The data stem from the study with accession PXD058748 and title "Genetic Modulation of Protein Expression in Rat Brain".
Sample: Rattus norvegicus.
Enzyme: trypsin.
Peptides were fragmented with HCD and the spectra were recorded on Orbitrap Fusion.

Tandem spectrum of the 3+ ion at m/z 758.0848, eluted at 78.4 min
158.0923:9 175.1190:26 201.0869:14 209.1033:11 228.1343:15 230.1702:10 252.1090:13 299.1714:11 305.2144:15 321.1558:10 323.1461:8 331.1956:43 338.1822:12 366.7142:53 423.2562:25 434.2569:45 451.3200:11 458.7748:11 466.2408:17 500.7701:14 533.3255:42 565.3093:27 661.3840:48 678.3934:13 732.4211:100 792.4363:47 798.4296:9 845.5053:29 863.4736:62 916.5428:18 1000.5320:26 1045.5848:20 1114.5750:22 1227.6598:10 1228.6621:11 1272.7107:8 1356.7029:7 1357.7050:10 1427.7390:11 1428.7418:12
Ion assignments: 175.1190 y_1 +R | 338.1822 y_2 +Y | 466.2408 y_3 +Q | 565.3093 y_4 +V | 678.3934 y_5 +I | 792.4363 y_6 +N | 863.4736 y_7 +A | 1000.5320 y_8 +H | 500.7701 y_8(2+) | 1114.5750 y_9 +N | 1227.6598 y_10 +L | 1356.7029 y_11 +E | 1427.7390 y_12 +A | 434.2569 b_1 +(tmtpro)-E | 533.3255 b_2 +V | 661.3840 b_3 +Q | 732.4211 b_4 +A | 845.5053 b_5 +L | 916.5428 b_6 +A | 1045.5848 b_7 +E | 1272.7107 b_9 +LN | 158.0923 y_1-NH3 | 321.1558 y_2-NH3 | 201.0869 internal AE | 209.1033 internal HA | 228.1343 internal VQ | 252.1090 internal NH | 299.1714 internal VQA | 323.1461 internal NHA | 305.2144 cleaved tag | 1228.6621 y_10 13C | 1357.7050 y_11 13C | 1428.7418 y_12 13C
Potential peptides:
- (tmtpro)-EVQALAELNHANIVQYR: 99%
Molecular formula: C94[13C]7H163N27[15N]2O30
Precursor error: +1.3 ppm
Intensity explained: 82%
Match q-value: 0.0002
Neutral mass: 2271.233 Da
Residues the ladder does not order: none